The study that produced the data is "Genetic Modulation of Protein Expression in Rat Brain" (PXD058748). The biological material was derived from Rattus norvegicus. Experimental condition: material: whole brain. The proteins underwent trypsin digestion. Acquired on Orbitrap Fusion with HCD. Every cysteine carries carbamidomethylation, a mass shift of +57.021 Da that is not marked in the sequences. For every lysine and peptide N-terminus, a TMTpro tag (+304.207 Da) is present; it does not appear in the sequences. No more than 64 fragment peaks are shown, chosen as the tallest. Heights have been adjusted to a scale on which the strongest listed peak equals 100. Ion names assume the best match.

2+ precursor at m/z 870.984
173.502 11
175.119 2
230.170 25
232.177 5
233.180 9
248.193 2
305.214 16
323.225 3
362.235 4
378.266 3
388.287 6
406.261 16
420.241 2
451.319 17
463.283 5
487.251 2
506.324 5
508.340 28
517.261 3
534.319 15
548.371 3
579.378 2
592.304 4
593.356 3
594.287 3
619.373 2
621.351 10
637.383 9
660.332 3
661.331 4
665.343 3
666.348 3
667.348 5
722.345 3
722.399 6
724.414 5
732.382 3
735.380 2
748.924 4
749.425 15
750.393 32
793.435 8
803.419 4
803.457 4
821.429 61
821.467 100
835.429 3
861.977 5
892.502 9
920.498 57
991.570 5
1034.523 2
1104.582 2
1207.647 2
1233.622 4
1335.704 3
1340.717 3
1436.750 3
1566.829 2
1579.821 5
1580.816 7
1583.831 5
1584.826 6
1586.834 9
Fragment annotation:
305.214,intact tag
378.266,a1
406.261,b1
451.319,y1
463.283,b2
506.324,a3
508.340,y2
534.319,b3
593.356,a4
619.373,y3-H2O
621.351,b4
637.383,y3
722.399,a5
724.414,y4
732.382,b5-H2O
750.393,b5
793.435,a6
803.419,b6-H2O
803.457,y5-H2O
821.429,b6
821.467,y5
861.977,parent-H2O 2+
892.502,a7
920.498,b7
991.570,y7
1104.582,b9
1207.647,y9
1233.622,b10
1335.704,y11
Possible peptides:
  TGASEAVPSEGK	99%
Share of listed intensity explained: 72%
Protein: Chromogranin-A (Chga, P10354)
Residues: 295-306